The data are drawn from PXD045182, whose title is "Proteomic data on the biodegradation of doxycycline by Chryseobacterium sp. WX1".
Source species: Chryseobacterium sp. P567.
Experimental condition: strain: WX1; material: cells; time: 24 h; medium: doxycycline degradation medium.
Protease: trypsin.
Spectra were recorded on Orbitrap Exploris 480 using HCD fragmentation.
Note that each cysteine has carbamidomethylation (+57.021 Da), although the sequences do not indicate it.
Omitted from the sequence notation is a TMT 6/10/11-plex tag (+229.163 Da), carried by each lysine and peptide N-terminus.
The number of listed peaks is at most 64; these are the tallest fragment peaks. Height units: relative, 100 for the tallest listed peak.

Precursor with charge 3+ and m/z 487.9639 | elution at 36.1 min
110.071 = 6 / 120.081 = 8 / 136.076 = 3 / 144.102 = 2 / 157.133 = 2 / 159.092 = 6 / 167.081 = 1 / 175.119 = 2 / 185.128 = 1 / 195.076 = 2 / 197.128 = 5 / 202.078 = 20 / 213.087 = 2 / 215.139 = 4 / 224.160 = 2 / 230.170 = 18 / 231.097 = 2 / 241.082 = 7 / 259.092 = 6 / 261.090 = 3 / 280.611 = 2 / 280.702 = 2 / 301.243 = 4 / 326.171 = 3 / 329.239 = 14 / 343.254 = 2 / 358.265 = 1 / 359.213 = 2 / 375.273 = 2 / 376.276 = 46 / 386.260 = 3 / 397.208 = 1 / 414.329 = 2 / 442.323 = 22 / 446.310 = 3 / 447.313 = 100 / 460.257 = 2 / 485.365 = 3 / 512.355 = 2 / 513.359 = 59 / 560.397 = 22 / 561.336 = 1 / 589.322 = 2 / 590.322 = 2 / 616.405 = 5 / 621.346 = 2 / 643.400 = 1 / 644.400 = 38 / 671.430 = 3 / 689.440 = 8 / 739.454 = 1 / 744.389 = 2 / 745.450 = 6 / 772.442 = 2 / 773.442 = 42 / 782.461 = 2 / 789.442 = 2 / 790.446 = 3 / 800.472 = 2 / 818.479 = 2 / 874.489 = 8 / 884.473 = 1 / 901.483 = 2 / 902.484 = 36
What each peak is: 376.276 (y1 +K); 447.313 (y2 +A); 224.160 (y2++); 560.397 (y3 +I); 280.702 (y3++); 689.440 (y4 +E); 818.479 (y5 +E); 329.239 (b1 +V); 442.323 (b2 +L); 513.359 (b3 +A); 644.400 (b4 +M); 773.442 (b5 +E); 902.484 (b6 +E); 358.265 (y1-H2O); 671.430 (y4-H2O); 800.472 (y5-H2O); 884.473 (b6-H2O); 301.243 (a1); 414.329 (a2); 485.365 (a3); 616.405 (a4); 745.450 (a5); 874.489 (a6); 157.133 (internal LA-CO); 185.128 (internal LA); 231.097 (internal EE-CO); 241.082 (internal EE-H2O); 259.092 (internal EE); 261.090 (internal ME); 230.170 (cleaved tag)
Match: VLAMEEIAK (high)
PTMs: only the fixed ones | Formula: C60[13C]8H118N12[15N]2O18S | Calculated monoisotopic mass: 1460.8678 Da | Error: +1.4 ppm | Matched intensity: 82% | Cleavages seen: 8 of 8 | Specificity: one end was not made by the enzyme | Stretches of unproven order: none